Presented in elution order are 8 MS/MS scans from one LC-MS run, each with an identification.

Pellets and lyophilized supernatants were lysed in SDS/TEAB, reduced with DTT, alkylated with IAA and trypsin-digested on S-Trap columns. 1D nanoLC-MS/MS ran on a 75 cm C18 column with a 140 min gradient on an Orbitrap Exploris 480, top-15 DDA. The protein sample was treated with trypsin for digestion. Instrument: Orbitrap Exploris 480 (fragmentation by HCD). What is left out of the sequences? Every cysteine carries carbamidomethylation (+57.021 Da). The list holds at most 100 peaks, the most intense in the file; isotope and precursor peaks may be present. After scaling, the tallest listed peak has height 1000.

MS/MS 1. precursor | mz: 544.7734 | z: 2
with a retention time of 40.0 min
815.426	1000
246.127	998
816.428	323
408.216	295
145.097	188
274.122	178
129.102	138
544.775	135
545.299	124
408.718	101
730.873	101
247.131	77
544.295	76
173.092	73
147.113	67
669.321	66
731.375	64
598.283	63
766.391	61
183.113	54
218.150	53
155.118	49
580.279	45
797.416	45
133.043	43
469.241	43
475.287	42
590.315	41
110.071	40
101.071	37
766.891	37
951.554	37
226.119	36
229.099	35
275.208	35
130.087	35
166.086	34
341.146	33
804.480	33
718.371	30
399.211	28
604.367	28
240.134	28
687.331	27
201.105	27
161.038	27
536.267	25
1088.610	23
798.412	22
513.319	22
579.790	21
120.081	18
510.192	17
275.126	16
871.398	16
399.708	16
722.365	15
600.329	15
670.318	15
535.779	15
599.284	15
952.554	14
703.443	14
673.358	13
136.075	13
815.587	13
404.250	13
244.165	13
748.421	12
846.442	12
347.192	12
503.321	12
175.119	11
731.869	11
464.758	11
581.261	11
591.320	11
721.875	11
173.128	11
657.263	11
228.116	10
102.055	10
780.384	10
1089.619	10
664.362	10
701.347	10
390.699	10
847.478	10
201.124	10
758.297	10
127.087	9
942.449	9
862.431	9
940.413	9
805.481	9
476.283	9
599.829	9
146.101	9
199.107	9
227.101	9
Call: CIPQDKEAK
Estimated probability: 0.99
Measured neutral mass: 1087.532 Da
Peak annotations: immonium Q = 101.071, immonium E = 102.055, y1-H2O+ = 129.102, y1-NH3+ = 130.087, a1+ = 133.043, y1+ = 147.113, y2-NH3+ = 201.124, y2+ = 218.150, int PQ = 226.119, a2+ = 246.127, a2+ 13C = 247.131, b2+ = 274.122, b2+ 13C = 275.126, int PQD = 341.146, y3+ = 347.192, y7-H2O++ = 399.211, y7-H2O++ 13C = 399.708, y7++ = 408.216, y7++ 13C = 408.718, y8++ = 464.758, int PQDK = 469.241, y4+ = 475.287, p++ = 544.775, y5+ = 590.315, y5+ 13C = 591.320, int PQDKE = 598.283, int PQDKE 13C = 599.284, int PQDKEA = 669.321, int PQDKEA 13C = 670.318, y6-NH3+ = 701.347, y6+ = 718.371, y7-H2O+ = 797.416, y7-H2O+ 13C = 798.412, y7+ = 815.426, y7+ 13C = 816.428, b7+ = 871.398

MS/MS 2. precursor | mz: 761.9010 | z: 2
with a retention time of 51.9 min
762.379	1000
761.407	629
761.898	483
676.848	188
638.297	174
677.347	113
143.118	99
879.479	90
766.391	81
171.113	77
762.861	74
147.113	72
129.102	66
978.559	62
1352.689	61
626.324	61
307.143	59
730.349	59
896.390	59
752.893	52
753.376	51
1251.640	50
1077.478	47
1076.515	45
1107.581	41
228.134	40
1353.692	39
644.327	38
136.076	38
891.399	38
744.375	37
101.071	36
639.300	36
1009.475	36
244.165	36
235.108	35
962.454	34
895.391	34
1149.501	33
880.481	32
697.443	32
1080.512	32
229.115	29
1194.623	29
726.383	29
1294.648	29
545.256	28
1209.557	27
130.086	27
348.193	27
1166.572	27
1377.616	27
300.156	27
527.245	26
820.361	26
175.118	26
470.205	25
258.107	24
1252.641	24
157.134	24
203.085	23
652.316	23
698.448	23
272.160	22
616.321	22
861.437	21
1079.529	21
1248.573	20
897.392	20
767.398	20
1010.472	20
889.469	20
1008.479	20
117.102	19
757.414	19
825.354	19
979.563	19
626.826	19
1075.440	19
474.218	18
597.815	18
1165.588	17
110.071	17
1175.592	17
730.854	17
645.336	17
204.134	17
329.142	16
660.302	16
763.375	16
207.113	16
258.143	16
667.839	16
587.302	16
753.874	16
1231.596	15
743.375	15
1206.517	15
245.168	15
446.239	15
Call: AVTGSEVLKPAYCK
Estimated probability: 0.99
Measured neutral mass: 1521.787 Da
Peak annotations: y1-H2O+ = 129.102, y1-NH3+ = 130.086, immonium Y = 136.076, a2+ = 143.118, y1+ = 147.113, b2+ = 171.113, int AY-CO = 207.113, int AY = 235.108, a3+ = 244.165, a3+ 13C = 245.168, int VTG = 258.143, b3+ = 272.160, y2+ = 307.143, y3+ = 470.205, b6-H2O+ = 527.245, b6+ = 545.256, y10++ = 597.815, y11++ = 626.324, y11++ 13C = 626.826, y5+ = 638.297, y5+ 13C = 639.300, b7+ = 644.327, b7+ 13C = 645.336, y12-H2O++ = 667.839, y12++ = 676.848, y12++ 13C = 677.347, y13++ = 726.383, p-H2O++ = 752.893, b8+ = 757.414, p++ = 761.898, y6+ = 766.391, y6+ 13C = 767.398, y7+ = 879.479, y7+ 13C = 880.481, y9+ = 1107.581, y10+ = 1194.623, y11+ = 1251.640, y11+ 13C = 1252.641, y12+ = 1352.689, y12+ 13C = 1353.692

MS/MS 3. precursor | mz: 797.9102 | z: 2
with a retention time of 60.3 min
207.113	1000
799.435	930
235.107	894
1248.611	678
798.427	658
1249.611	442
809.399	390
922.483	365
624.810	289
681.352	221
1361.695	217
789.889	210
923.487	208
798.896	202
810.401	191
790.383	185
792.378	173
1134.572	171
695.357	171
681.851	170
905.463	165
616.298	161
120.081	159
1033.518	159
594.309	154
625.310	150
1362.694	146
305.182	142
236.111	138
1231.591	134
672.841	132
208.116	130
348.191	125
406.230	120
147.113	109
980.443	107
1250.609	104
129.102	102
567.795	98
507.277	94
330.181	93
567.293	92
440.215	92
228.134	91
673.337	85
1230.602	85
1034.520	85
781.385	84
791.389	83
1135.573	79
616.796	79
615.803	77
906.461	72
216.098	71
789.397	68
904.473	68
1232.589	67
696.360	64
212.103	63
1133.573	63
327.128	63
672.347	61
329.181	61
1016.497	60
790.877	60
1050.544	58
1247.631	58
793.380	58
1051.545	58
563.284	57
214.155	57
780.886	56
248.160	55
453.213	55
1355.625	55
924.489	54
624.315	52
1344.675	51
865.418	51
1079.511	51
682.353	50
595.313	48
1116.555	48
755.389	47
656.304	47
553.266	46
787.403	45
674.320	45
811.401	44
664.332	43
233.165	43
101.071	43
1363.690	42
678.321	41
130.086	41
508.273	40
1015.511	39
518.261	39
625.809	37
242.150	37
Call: SFLNT[-18.0106]QLNTSTTGTK
Estimated probability: 0.90
Measured neutral mass: 1593.806 Da
Peak annotations: immonium Q = 101.071, immonium F = 120.081, y1-H2O+ = 129.102, y1-NH3+ = 130.086, y1+ = 147.113, a2+ = 207.113, a2+ 13C = 208.116, int T[-18.0106]Q = 212.103, int QL-CO = 214.155, int NT = 216.098, int LN = 228.134, b2+ = 235.107, b2+ 13C = 236.111, int QL = 242.150, y2+ = 248.160, y3+ = 305.182, int LNT = 329.181, b3-H2O+ = 330.181, b3+ = 348.191, y4+ = 406.230, y5+ = 507.277, y11++ = 567.293, y11++ 13C = 567.795, y6+ = 594.309, y6+ 13C = 595.313, y12-NH3++ = 615.803, y12++ = 624.315, b6-NH3+ = 656.304, y13-NH3++ = 672.347, y7+ = 695.357, y7+ 13C = 696.360, p-NH3++ = 789.397, y8-NH3+ = 792.378, y8-NH3+ 13C = 793.380, y8+ = 809.399, y8+ 13C = 810.401, y8+ 13C2 = 811.401, y9-H2O+ = 904.473, y9-NH3+ = 905.463, y9-NH3+ 13C = 906.461, y9+ = 922.483, y9+ 13C = 923.487, y9+ 13C2 = 924.489, y10-NH3+ = 1033.518, y10-NH3+ 13C = 1034.520, y10+ = 1050.544, y10+ 13C = 1051.545, y11-NH3+ = 1116.555, y11+ = 1133.573, y12-NH3+ = 1230.602, y12+ = 1247.631

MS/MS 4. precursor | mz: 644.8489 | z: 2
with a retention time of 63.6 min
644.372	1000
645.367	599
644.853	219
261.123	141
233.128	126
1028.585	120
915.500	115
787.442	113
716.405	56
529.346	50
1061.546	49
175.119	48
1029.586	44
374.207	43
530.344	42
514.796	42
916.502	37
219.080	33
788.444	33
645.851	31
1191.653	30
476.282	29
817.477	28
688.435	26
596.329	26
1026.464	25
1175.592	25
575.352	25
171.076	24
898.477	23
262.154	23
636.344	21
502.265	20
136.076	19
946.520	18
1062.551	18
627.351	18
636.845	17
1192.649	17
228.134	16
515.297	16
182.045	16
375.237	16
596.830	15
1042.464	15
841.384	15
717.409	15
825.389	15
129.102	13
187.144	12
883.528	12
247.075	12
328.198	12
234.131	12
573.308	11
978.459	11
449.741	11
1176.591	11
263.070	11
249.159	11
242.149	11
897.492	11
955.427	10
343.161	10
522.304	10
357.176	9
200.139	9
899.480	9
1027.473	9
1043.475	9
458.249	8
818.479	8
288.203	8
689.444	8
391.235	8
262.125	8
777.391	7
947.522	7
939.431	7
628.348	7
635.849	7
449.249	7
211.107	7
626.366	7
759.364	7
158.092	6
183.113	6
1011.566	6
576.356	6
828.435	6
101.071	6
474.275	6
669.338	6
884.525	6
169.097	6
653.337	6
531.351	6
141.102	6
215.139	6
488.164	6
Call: PYLQAADNKLR
Estimated probability: 0.90
Measured neutral mass: 1287.683 Da
Peak annotations: immonium Q = 101.071, immonium Y = 136.076, y1-NH3+ = 158.092, y1+ = 175.119, a2+ = 233.128, a2+ 13C = 234.131, int LQ = 242.149, b2+ = 261.123, b2+ 13C = 262.125, y2+ = 288.203, b3+ = 374.207, y8-H2O++ = 449.249, y8-NH3++ = 449.741, y8++ = 458.249, b4+ = 502.265, y9++ = 514.796, y9++ 13C = 515.297, b5+ = 573.308, y10++ = 596.329, y10++ 13C = 596.830, y5-H2O+ = 627.351, y5-H2O+ 13C = 628.348, p-H2O++ = 635.849, p-NH3++ = 636.344, p-NH3++ 13C = 636.845, p++ = 644.853, y6+ = 716.405, y6+ 13C = 717.409, b7+ = 759.364, y7+ = 787.442, y7+ 13C = 788.444, y8-H2O+ = 897.492, y8-NH3+ = 898.477, y8-NH3+ 13C = 899.480, y8+ = 915.500, y8+ 13C = 916.502, y9-NH3+ = 1011.566, y9+ = 1028.585, y9+ 13C = 1029.586, y10+ = 1191.653, y10+ 13C = 1192.649

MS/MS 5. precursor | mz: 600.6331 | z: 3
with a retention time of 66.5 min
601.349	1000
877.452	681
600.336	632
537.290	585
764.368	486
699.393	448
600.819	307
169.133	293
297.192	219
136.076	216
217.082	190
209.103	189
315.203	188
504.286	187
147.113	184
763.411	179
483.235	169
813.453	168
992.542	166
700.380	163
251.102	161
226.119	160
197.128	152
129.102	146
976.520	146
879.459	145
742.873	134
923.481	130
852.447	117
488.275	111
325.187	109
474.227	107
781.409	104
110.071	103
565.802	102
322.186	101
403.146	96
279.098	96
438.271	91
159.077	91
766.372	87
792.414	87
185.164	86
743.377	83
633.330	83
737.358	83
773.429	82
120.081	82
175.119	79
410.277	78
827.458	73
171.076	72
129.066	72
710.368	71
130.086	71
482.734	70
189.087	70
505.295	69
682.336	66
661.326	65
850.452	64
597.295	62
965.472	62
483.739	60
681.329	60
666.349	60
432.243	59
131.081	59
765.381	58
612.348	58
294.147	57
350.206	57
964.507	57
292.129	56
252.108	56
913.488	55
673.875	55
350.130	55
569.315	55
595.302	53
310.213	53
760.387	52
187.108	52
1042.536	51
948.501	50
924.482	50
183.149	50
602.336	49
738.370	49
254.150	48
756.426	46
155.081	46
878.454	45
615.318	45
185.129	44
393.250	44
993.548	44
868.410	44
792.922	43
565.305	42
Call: TDVYEN[+0.9840]LHAAGVVDPAK
Estimated probability: 0.85
Measured neutral mass: 1798.877 Da
Peak annotations: immonium H = 110.071, y1-H2O+ = 129.102, y1-NH3+ = 130.086, immonium Y = 136.076, y1+ = 147.113, a2+ = 189.087, b2+ = 217.082, y3-H2O+ = 297.192, y3+ = 315.203, y14++ = 742.873, y14++ 13C = 743.377, y8+ = 756.426, y15++ = 792.414, y15++ 13C = 792.922, y9+ = 827.458

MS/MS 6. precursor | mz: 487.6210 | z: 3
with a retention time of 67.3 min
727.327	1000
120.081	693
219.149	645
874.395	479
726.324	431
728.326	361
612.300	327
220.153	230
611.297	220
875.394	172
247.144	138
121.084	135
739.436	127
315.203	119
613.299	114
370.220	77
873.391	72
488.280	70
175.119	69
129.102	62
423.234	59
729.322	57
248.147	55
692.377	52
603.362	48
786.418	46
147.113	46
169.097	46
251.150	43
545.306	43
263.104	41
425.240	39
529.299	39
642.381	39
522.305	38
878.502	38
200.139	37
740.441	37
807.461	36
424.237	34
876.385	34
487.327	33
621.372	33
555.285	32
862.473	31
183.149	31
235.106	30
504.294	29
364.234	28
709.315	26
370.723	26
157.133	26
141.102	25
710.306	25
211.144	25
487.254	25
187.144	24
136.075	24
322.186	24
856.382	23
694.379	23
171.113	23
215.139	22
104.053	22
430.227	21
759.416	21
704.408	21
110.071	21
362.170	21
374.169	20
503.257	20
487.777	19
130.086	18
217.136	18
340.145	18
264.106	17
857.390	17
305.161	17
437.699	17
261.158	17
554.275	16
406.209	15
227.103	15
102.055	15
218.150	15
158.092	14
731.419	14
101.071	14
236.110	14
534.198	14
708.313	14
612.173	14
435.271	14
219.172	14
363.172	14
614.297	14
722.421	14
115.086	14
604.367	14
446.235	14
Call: IHLASVTPLVDPAK
Estimated probability: 0.90
Protein: Triosephosphate isomerase (tpiA, A0A139LST5); Measured neutral mass: 1459.841 Da
Peak annotations: immonium H = 110.071, y1-H2O+ = 129.102, y1-NH3+ = 130.086, y1+ = 147.113, y2-H2O+ = 200.139, y2+ = 218.150, b2+ = 251.150, y3+ = 315.203, b3+ = 364.234, y7++ = 370.220, y7++ 13C = 370.723, y4+ = 430.227, b4+ = 435.271, b5-H2O+ = 504.294, b5+ = 522.305, y5+ = 529.299, b6-H2O+ = 603.362, b6-H2O+ 13C = 604.367, b6+ = 621.372, y6+ = 642.381, b7-H2O+ = 704.408, b7+ = 722.421, y7+ = 739.436, y7+ 13C = 740.441

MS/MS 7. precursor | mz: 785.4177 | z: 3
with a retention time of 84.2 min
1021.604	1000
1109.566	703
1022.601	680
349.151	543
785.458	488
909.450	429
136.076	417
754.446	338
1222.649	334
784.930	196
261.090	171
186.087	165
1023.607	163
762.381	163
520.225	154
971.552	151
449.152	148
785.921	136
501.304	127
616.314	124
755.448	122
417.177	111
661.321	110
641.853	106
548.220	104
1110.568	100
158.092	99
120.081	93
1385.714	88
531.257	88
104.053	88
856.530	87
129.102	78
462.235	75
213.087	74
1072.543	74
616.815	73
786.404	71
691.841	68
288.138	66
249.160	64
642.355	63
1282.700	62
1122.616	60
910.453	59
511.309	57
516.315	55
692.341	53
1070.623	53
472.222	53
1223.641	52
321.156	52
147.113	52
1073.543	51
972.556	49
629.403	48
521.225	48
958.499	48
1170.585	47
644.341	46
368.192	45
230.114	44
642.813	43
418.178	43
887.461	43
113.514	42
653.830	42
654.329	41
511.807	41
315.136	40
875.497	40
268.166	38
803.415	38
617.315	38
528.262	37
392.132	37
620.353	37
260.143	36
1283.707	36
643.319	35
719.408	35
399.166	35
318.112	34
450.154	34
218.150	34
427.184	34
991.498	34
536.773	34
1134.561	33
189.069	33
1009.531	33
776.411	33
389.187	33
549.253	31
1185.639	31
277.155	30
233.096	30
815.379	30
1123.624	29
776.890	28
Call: PSNAKELFANPDVDGGLIGGAALK
Estimated probability: 0.90
Measured neutral mass: 2353.231 Da
Peak annotations: immonium F = 120.081, y1-H2O+ = 129.102, y1+ = 147.113, y6+ = 516.315, b10-NH3++ = 528.262, b10++ = 536.773, y7+ = 629.403, y14++ = 641.853, y14++ 13C = 642.355, b12++ = 642.813, b12++ 13C = 643.319, y10+ = 856.530, b8+ = 887.461, b9+ = 958.499, y11+ = 971.552, y11+ 13C = 972.556, y12+ = 1070.623, b10+ = 1072.543, b10+ 13C = 1073.543, y13+ = 1185.639, y14+ = 1282.700, y14+ 13C = 1283.707

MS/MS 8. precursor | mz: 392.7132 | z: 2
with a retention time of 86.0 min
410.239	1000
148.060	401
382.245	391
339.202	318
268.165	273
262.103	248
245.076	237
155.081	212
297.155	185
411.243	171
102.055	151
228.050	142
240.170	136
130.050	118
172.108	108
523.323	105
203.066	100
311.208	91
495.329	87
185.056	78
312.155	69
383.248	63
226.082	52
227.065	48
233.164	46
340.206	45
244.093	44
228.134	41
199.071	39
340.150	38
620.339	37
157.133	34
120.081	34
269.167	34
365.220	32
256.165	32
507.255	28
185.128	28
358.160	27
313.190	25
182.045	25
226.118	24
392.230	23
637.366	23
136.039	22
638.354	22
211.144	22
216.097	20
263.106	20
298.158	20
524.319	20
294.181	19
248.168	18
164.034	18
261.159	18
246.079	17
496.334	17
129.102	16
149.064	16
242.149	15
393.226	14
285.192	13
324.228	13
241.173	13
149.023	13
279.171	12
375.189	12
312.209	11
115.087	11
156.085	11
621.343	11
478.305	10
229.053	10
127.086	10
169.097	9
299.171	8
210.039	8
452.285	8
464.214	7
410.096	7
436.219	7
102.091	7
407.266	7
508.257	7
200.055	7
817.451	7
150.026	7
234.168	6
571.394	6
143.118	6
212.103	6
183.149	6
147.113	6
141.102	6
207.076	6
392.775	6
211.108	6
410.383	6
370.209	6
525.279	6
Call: PGIAAINE
Estimated probability: 0.99
Measured neutral mass: 783.412 Da
Peak annotations: immonium E = 102.055, a2+ = 127.086, y1-H2O+ = 130.050, y1+ = 148.060, y1+ 13C = 149.064, b2+ = 155.081, b2+ 13C = 156.085, int IA-CO = 157.133, int IA = 185.128, int IN = 228.134, a3+ = 240.170, a3+ 13C = 241.173, int GIA = 242.149, y2-H2O+ = 244.093, y2-NH3+ = 245.076, y2-NH3+ 13C = 246.079, int IAA = 256.165, y2+ = 262.103, y2+ 13C = 263.106, b3+ = 268.165, b3+ 13C = 269.167, int AIN = 299.171, a4+ = 311.208, a4+ 13C = 312.209, b4+ = 339.202, b4+ 13C = 340.206, y3-NH3+ = 358.160, int AAIN = 370.209, y3+ = 375.189, a5+ = 382.245, a5+ 13C = 383.248, b5+ = 410.239, b5+ 13C = 411.243, a6+ = 495.329, a6+ 13C = 496.334, b6+ = 523.323, b7-NH3+ = 620.339, b7-NH3+ 13C = 621.343, b7+ = 637.366